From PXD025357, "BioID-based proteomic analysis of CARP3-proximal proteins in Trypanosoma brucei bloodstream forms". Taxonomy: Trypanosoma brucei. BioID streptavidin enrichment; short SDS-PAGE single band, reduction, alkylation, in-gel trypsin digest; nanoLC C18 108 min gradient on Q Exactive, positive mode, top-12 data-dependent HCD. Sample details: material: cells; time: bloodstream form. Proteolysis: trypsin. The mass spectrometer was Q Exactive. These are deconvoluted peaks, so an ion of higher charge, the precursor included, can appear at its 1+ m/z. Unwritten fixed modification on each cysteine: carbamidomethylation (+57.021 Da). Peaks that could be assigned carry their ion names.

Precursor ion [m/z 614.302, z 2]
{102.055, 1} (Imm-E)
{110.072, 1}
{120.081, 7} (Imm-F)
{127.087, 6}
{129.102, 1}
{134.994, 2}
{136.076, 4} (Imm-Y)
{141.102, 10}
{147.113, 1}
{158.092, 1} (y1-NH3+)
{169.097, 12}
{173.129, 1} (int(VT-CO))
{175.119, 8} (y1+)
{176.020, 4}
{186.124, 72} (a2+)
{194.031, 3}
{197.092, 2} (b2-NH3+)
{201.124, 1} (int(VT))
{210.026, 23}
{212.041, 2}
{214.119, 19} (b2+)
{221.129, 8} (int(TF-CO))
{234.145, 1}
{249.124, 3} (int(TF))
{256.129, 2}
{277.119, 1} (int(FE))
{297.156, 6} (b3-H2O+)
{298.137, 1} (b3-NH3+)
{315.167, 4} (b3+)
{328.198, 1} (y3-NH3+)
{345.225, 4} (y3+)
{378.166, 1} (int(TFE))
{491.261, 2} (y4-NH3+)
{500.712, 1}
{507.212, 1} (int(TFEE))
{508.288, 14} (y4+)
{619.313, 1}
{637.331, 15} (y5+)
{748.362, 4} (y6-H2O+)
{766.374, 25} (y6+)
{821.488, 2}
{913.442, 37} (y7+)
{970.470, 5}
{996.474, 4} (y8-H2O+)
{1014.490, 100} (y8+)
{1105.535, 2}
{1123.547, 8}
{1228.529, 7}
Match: NVTFEEYGLR (prob. 99%)
Mods: none | Molecular formula: C55H82N14O18 | Theoretical neutral mass: 1226.5932 Da | Share of listed intensity explained: 79% | Bonds covered: 7 of 9 | Protein: Probable eukaryotic initiation factor 4A (Tb10.70.3290, Q38BK1) | Organism: Trypanosoma brucei | Measured neutral mass: 1226.589 Da | Residues whose order the peaks leave open: N1-V2, G8-L9